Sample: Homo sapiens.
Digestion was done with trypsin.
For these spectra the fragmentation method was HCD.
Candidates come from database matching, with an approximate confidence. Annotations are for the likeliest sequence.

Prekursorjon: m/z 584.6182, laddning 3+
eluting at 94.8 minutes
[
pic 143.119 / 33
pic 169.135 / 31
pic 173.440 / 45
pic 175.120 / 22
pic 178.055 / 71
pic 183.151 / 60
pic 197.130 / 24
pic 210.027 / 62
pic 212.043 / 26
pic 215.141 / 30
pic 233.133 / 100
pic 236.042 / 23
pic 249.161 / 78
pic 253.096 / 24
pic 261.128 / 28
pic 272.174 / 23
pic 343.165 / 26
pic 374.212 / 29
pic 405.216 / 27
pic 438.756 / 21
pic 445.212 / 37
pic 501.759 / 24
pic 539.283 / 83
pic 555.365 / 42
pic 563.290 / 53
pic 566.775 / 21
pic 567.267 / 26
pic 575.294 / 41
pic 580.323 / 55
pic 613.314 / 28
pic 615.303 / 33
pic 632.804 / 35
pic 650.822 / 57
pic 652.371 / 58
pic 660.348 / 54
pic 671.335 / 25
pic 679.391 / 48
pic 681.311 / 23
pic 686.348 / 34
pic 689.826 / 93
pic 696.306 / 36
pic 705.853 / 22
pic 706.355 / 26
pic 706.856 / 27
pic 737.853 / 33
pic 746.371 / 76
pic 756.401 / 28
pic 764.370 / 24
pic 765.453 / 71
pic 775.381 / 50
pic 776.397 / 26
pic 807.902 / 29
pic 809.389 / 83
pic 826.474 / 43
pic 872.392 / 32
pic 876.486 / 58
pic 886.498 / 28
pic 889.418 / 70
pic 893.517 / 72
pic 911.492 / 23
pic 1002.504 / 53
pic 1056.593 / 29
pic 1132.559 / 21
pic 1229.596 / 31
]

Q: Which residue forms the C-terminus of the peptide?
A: K (lysine).

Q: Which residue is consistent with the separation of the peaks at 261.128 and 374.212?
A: That is a gap of 113.084, so it matches leucine or isoleucine (L/I) (residue mass 113.084).

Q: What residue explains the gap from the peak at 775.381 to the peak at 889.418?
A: The observed gap, 114.037, agrees with the residue mass of asparagine (N), 114.043.

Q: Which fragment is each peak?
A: 660.348: y5, 775.381: y6, 889.418: y7, 445.212: y7^2, 1002.504: y8, 501.759: y8^2, 575.294: y9^2, 632.804: y10^2, 689.826: y11^2, 746.371: y12^2, 261.128: b2, 374.212: b3, 872.392: y7-17, 566.775: y9-17^2, 681.311: y11-17^2, 737.853: y12-17^2, 197.130: b2-64, 539.283: b5-64, 233.133: a2, 563.290: p-64^3, 343.165: internal LND

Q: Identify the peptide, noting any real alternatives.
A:
1) M(+15.99)LLNDFLNDQNRDK: 99%

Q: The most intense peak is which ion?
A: m/z 233.133 represents a2, namely the first 2 residues (ML), charge 1+, minus CO.